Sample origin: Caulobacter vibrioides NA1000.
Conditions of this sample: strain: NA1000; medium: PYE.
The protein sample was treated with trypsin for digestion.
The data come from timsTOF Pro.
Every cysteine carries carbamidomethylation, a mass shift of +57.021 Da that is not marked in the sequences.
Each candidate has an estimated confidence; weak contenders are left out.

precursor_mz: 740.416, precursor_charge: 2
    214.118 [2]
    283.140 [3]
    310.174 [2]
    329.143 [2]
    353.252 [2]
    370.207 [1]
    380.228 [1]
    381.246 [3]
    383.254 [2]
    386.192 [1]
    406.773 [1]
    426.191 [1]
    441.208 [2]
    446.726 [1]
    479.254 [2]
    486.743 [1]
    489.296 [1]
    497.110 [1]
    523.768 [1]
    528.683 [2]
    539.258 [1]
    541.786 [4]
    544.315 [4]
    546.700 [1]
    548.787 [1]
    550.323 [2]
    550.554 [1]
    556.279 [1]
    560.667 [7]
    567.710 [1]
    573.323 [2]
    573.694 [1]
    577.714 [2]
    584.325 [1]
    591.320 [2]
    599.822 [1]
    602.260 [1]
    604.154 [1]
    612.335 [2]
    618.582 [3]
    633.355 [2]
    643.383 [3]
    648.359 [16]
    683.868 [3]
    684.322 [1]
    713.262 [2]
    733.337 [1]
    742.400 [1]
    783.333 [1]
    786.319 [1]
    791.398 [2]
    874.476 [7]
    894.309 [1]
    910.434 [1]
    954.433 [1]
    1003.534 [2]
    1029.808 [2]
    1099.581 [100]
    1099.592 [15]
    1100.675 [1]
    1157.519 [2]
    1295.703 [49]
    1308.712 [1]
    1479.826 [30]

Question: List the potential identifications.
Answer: LAPVPQGSSVGQALR [almost certain]

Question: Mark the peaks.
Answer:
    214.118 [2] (n/a)
    283.140 [3] (int(PQG))
    310.174 [2] (n/a)
    329.143 [2] (n/a)
    353.252 [2] (a4)
    370.207 [1] (int(GQAL))
    380.228 [1] (n/a)
    381.246 [3] (b4)
    383.254 [2] (n/a)
    386.192 [1] (n/a)
    406.773 [1] (n/a)
    426.191 [1] (n/a)
    441.208 [2] (n/a)
    446.726 [1] (n/a)
    479.254 [2] (int(PVPQG))
    486.743 [1] (n/a)
    489.296 [1] (n/a)
    497.110 [1] (n/a)
    523.768 [1] (n/a)
    528.683 [2] (n/a)
    539.258 [1] (n/a)
    541.786 [4] (y11-NH3++)
    544.315 [4] (y5)
    546.700 [1] (n/a)
    548.787 [1] (n/a)
    550.323 [2] (n/a)
    550.554 [1] (n/a)
    556.279 [1] (n/a)
    560.667 [7] (n/a)
    567.710 [1] (n/a)
    573.323 [2] (n/a)
    573.694 [1] (n/a)
    577.714 [2] (n/a)
    584.325 [1] (n/a)
    591.320 [2] (y12-NH3++)
    599.822 [1] (y12++)
    602.260 [1] (n/a)
    604.154 [1] (n/a)
    612.335 [2] (n/a)
    618.582 [3] (n/a)
    633.355 [2] (n/a)
    643.383 [3] (y6)
    648.359 [16] (y13++)
    683.868 [3] (y14++)
    684.322 [1] (n/a)
    713.262 [2] (n/a)
    733.337 [1] (n/a)
    742.400 [1] (n/a)
    783.333 [1] (n/a)
    786.319 [1] (n/a)
    791.398 [2] (n/a)
    874.476 [7] (y9)
    894.309 [1] (n/a)
    910.434 [1] (n/a)
    954.433 [1] (n/a)
    1003.534 [2] (n/a)
    1029.808 [2] (n/a)
    1099.581 [100] (y11)
    1099.592 [15] (n/a)
    1100.675 [1] (n/a)
    1157.519 [2] (n/a)
    1295.703 [49] (y13)
    1308.712 [1] (n/a)
    1479.826 [30] (n/a)

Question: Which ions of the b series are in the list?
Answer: b4.